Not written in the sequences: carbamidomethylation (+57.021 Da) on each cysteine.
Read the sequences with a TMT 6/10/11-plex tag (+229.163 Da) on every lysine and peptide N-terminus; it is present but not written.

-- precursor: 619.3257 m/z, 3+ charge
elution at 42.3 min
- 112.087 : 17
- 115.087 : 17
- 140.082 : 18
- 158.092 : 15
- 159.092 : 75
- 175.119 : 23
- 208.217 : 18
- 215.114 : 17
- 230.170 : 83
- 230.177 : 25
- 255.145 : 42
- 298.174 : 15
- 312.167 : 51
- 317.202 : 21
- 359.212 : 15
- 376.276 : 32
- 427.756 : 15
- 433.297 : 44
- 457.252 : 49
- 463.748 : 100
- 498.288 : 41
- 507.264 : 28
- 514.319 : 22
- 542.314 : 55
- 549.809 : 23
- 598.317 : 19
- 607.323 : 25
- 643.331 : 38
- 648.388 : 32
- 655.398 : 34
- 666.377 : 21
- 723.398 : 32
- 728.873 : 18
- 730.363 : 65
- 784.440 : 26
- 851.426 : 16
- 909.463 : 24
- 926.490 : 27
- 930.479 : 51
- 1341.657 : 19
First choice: ERPAGADSLSWGAGPR - high, 99%
Formula: C77[13C]4H127N24[15N]O25
Monoisotopic mass: 1854.9539 Da
Explained intensity: 68%
Backbone bonds with an ion: 9 of 15
From protein: ATP-binding cassette sub-family B member 6 (ABCB6, Q9NP58)
Position in protein: 54-69
Species: Homo sapiens
Order not fixed by the main ion series: P3-D7, A13-P15
Ion assignments:
- 112.087 : 17 <imm R-NH3>
- 115.087 : 17 <?>
- 140.082 : 18 <?>
- 158.092 : 15 <y(1)-NH3>
- 159.092 : 75 <imm W>
- 175.119 : 23 <y(1)>
- 208.217 : 18 <?>
- 215.114 : 17 <?>
- 230.170 : 83 <whole tag>
- 230.177 : 25 <?>
- 255.145 : 42 <y(2)-NH3>
- 298.174 : 15 <b(3)-NH3++>
- 312.167 : 51 <y(3)-NH3>
- 317.202 : 21 <?>
- 359.212 : 15 <b(1)>
- 376.276 : 32 <?>
- 427.756 : 15 <?>
- 433.297 : 44 <?>
- 457.252 : 49 <y(5)>
- 463.748 : 100 <b(7)++>
- 498.288 : 41 <b(2)-NH3>
- 507.264 : 28 <b(8)++>
- 514.319 : 22 <?>
- 542.314 : 55 <?>
- 549.809 : 23 <?>
- 598.317 : 19 <b(10)-H2O++>
- 607.323 : 25 <b(10)++>
- 643.331 : 38 <y(6)>
- 648.388 : 32 <?>
- 655.398 : 34 <?>
- 666.377 : 21 <b(4)-NH3>
- 723.398 : 32 <b(5)-NH3>
- 728.873 : 18 <b(12)++>
- 730.363 : 65 <y(7)>
- 784.440 : 26 <?>
- 851.426 : 16 <?>
- 909.463 : 24 <b(7)-NH3>
- 926.490 : 27 <b(7)>
- 930.479 : 51 <y(9)>
- 1341.657 : 19 <y(14)>

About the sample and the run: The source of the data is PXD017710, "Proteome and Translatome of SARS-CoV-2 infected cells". This sample is of Homo sapiens origin. Recorded for this sample: run type: fraction series; material: cells; fraction: 4. Digestion enzyme: trypsin. Instrument: Q Exactive HF; fragmentation: HCD.